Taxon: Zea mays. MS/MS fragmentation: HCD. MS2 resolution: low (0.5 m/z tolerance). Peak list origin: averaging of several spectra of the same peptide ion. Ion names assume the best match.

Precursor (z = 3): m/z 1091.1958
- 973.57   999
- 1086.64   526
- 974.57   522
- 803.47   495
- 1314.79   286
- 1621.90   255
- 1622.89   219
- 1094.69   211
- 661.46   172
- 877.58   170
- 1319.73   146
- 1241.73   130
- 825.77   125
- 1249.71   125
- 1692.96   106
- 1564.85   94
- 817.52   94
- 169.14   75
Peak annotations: y_6 = 803.47, y_8 +GI = 973.57, y_9 +L = 1086.64, y_11 +DI = 1314.79, y_13 +SY = 1564.85, y_14 +G = 1621.90, y_15 +A = 1692.96, b_5 = 661.46, b_7 +TD = 877.58, b_11 = 1319.73, b_14^2+ +M(+15.99)LA = 825.77, y_8 iso1 = 974.57, y_14 iso1 = 1622.89
Peptide call: RLPFFTDNEQAM(+15.99)LAGSYDILGINYYTSR
Conf.: 90%
Formula: C147H219N37O46S | Explained intensity: 87% | Backbone bonds with an ion: 10 of 27